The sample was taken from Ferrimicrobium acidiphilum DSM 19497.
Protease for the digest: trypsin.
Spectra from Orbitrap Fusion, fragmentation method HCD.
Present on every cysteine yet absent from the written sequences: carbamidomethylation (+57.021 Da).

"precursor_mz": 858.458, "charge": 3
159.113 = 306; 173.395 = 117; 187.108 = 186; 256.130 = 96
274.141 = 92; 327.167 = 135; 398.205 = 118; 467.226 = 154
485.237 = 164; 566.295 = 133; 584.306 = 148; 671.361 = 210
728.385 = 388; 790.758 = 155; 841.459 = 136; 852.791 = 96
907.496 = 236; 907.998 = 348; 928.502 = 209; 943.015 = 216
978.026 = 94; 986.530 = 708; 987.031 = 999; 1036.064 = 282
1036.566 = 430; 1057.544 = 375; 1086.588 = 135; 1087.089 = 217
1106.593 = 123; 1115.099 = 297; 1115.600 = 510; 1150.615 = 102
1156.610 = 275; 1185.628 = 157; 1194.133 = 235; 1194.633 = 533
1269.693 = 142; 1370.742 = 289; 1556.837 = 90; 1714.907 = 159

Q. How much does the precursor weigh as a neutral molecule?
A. Taking the proton mass 1.00728 off the m/z and then multiplying by 3 gives 2572.352 Da.

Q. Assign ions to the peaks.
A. 159.113 a2 | 187.108 b2 | 256.130 b3-H2O | 274.141 b3 | 327.167 b4-H2O | 485.237 b6-H2O | 584.306 b7-H2O | 671.361 y5 | 728.385 y6 | 907.496 y17++ | 907.998 y17++ iso1 | 928.502 y8 | 943.015 y18++ | 986.530 y19++ | 987.031 y19++ iso1 | 1036.064 y20++ | 1036.566 y20++ iso1 | 1057.544 y9 | 1086.588 y21++ | 1087.089 y21++ iso1 | 1106.593 y22-NH3++ | 1115.099 y22++ | 1115.600 y22++ iso1 | 1156.610 y10 | 1194.133 y24++ | 1194.633 y24++ iso1 | 1269.693 y11 | 1370.742 y12 | 1556.837 y14 | 1714.907 y16

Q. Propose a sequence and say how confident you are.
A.
1) SVSAGTVSAVGTSVTLVESLGPHYVR, probability 99%

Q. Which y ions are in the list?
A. y5, y6, y8, y9, y10, y11, y12, y14, y16, y17, y18, y19, y20, y21, y22 and y24.